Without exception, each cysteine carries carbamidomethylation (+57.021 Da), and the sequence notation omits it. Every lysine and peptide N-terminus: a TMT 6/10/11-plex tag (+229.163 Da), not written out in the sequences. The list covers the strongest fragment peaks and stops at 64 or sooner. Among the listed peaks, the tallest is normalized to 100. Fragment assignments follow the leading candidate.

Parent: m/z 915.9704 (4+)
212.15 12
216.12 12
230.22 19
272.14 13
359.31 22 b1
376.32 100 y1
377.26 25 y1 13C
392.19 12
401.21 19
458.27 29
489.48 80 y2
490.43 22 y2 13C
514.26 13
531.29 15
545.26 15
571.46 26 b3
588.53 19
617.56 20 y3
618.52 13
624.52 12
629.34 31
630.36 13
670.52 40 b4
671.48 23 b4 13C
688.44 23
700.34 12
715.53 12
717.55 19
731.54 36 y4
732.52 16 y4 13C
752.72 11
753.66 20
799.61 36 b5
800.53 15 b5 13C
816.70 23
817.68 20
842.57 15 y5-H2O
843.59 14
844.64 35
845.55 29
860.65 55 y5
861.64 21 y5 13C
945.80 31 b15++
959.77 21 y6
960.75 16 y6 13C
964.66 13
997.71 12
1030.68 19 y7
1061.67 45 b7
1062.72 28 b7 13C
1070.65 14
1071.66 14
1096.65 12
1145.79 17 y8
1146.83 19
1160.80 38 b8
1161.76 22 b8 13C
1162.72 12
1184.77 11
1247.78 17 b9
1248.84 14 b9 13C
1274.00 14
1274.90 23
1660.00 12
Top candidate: EVLVEDM(ox)VSQEEAQGLPSSELDAVENQLK - 99%
Chemical formula: C150[13C]8H260N36[15N]2O58S
Precursor error: +0.9 ppm
Backbone bonds with an ion: 16 of 28
From protein: Zinc finger protein 24 (ZNF24, P17028)
Precursor neutral mass: 3659.852 Da
Order taken from the database: V2-L3, D6-M7, Q10-G15, L16-L21

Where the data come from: Sample species: Homo sapiens. Digestion: trypsin. Mass spectrometer Orbitrap Fusion, fragmentation HCD. Fragment m/z values are accurate only to about 0.5.